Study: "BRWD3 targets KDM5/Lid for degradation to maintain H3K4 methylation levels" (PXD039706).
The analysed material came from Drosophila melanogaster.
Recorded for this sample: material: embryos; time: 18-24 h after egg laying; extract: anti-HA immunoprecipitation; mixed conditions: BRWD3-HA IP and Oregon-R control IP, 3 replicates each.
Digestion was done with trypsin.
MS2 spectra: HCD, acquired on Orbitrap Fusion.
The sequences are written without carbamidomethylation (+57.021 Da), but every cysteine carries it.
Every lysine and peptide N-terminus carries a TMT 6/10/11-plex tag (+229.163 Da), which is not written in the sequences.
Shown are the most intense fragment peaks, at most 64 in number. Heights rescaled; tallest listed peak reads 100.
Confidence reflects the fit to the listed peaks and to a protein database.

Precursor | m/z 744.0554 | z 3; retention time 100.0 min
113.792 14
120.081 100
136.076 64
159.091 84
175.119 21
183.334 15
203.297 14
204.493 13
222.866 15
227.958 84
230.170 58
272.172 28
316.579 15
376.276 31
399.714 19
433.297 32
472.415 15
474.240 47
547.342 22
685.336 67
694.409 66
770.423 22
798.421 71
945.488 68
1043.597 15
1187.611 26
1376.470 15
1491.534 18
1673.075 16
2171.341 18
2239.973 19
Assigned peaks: 376.276 [y1 +K], 433.297 [y2 +G], 547.342 [y3 +N], 694.409 [y4 +F], 474.240 [b2 +ED], 685.336 [b4 +PN], 798.421 [b5 +L], 945.488 [b6 +F], 1187.611 [b8 +IE], 770.423 [a5], 120.081 [imm F], 136.076 [imm Y], 159.091 [imm W], 230.170 [whole tag]
Putative peptide: EDPNLFIEWYFNGK (near certain, 99%)
Formula: C101[13C]8H154N20[15N]2O28
Monoisotopic mass: 2229.1512 Da
Precursor error: -3.1 ppm
Backbone bonds with an ion: 9 of 13
Protein: Titin (sls, Q9I7U4)
Organism: Drosophila melanogaster